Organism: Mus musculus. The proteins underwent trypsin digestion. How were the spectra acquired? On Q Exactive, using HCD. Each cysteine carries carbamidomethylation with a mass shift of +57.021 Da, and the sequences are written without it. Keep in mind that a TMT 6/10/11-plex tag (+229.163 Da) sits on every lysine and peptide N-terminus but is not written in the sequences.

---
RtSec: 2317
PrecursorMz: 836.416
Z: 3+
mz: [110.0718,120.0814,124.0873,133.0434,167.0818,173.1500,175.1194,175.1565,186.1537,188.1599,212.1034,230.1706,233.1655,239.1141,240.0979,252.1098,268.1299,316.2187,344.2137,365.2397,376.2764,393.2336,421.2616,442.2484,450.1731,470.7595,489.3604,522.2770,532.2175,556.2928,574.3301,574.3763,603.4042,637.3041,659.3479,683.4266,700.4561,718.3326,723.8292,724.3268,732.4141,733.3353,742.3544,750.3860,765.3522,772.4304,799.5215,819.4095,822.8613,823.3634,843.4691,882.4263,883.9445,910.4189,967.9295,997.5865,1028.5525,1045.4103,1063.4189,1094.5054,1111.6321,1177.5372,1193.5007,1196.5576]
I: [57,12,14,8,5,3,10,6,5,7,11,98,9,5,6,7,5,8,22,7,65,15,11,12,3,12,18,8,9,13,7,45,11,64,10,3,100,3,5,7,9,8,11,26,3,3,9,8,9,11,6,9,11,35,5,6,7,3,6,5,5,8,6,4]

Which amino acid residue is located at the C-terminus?
Lysine, K.

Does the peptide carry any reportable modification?
Yes, this peptide has oxidation on M11.

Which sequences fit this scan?
1. YEDICPSTHNM[Oxidation]DVPNIK, 0.99

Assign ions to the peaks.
{"376.2764": "y1", "489.3604": "y2", "603.4042": "y3", "700.4561": "y4", "799.5215": "y5", "393.2336": "b1", "522.2770": "b2", "637.3041": "b3", "750.3860": "b4", "910.4189": "b5", "1094.5054": "b7", "723.8292": "b10(2+)", "683.4266": "y4-17", "997.5865": "y7-64", "1111.6321": "y8-64", "1177.5372": "b8-18", "365.2397": "a1", "882.4263": "a5", "212.1034": "PN internal", "239.1141": "TH internal", "252.1098": "HN internal", "110.0718": "immonium H", "133.0434": "immonium C(cam)", "230.1706": "whole tag", "724.3268": "b10(2+)+i"}

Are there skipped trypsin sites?
Zero.

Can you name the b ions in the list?
b1, b2, b3, b4, b5, b7 and b10.

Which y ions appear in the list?
y1, y2, y3, y4 and y5.

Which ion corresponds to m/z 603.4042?
The ion y3 gives the peak at m/z 603.4042; it corresponds to the last 3 residues (NIK), charge 1+.